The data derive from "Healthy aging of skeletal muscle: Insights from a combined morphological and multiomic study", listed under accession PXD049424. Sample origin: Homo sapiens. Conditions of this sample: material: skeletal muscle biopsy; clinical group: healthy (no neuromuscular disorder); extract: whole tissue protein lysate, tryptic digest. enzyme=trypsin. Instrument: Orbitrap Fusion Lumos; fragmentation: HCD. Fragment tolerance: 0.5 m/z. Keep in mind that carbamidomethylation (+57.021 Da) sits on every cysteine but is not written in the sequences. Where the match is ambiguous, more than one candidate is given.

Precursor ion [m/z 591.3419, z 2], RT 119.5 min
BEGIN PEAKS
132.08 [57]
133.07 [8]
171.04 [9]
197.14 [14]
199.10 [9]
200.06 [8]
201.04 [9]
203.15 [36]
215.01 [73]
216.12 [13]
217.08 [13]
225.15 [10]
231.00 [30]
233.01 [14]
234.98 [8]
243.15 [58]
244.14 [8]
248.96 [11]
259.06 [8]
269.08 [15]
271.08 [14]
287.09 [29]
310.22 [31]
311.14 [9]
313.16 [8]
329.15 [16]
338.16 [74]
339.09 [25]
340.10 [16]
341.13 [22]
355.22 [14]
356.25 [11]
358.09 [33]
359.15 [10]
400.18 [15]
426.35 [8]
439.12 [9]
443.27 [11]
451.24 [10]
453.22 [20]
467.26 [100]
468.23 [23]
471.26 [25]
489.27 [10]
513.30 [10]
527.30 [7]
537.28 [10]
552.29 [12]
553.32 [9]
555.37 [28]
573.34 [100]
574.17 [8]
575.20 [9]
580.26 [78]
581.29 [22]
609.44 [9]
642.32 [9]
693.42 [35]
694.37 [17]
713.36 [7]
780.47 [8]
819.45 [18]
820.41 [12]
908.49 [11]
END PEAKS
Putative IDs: {"ELIEIIS(-h2o)GAAAL": "medium, 75%", "ELIE(-h2o)IISGAAAL": "very low, 5%", "other": "very low, 20%"}
Source protein: ATP synthase F(1) complex subunit gamma, mitochondrial (ATP5F1C, P36542)
Taxon: Homo sapiens
Annotated peaks, taking the likeliest candidate:
- 467.26: b4-H2O
- 580.26: b5-H2O
- 338.16: b3-H2O
- 215.01: a2
- 243.15: b2
- 132.08: y1
- 203.15: y2
- 693.42: b6-H2O
- 471.26: y6
- 468.23: b4-H2O iso1
- 581.29: b5-H2O iso1
- 453.22: y6-H2O
- 819.45: b8-H2O
- 694.37: b6-H2O iso1
- 820.41: b8-H2O iso1
- 908.49: b9
- 225.15: b2-H2O
- 780.47: b7